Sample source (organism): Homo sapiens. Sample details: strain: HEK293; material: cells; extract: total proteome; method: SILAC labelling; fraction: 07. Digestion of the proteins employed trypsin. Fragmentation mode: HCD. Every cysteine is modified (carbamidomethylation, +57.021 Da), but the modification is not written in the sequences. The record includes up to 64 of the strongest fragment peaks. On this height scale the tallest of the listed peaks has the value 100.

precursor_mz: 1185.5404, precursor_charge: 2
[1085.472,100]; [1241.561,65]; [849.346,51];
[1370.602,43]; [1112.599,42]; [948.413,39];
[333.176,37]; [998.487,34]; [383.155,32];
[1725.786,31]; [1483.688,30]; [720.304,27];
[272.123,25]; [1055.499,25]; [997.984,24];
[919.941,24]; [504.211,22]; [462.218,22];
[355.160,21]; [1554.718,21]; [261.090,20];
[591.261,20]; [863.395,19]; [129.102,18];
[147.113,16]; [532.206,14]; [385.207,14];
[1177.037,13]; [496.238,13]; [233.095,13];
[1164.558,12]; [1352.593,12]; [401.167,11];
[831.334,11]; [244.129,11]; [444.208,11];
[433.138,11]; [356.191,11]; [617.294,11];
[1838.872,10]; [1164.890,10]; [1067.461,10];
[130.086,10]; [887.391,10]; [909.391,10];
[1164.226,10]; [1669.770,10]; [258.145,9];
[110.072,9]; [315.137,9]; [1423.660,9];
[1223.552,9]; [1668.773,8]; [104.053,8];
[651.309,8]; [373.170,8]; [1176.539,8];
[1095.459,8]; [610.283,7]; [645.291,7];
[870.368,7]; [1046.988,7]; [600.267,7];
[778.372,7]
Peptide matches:
- MEN(deam)GVLGNALEGVHVEEEEGEK, probability 0.99
Modified residues: deamidation on N3
Calculated mass: 2369.0693 Da
Error: -1.3 ppm
Matched intensity: 81%
Bonds covered: 18 of 21
Source protein: Nuclear autoantigenic sperm protein (NASP, P49321)
Position in protein: 101-122
Observed mass: 2369.066 Da
Peak labels: 147.113 [y1] | 333.176 [y3] | 462.218 [y4] | 591.261 [y5] | 720.304 [y6] | 849.346 [y7] | 948.413 [y8] | 1085.472 [y9] | 1241.561 [y11] | 1370.602 [y12] | 1483.688 [y13] | 1554.718 [y14] | 1668.773 [y15] | 1725.786 [y16] | 863.395 [y16^2+] | 1838.872 [y17] | 919.941 [y17^2+] | 997.984 [y19^2+] | 1055.499 [y20^2+] | 261.090 [b2] | 433.138 [b4] | 532.206 [b5] | 645.291 [b6] | 887.391 [b9] | 129.102 [y1-18] | 130.086 [y1-17] | 258.145 [y2-18] | 444.208 [y4-18] | 831.334 [y7-18] | 1067.461 [y9-18] | 1223.552 [y11-18] | 1352.593 [y12-18] | 1046.988 [y20-17^2+] | 870.368 [b9-17] | 233.095 [a2] | 504.211 [a5] | 617.294 [a6] | 1176.539 [prec-18^2+] | 1177.037 [prec-17^2+] | 272.123 [int. N(deam)GV] | 356.191 [int. LGNA] | 385.207 [int. N(deam)GVL] | 401.167 [int. EN(deam)GV] | 104.053 [imm M] | 110.072 [imm H] | 998.487 [y19^2+ iso1] | 1669.770 [y15 iso1]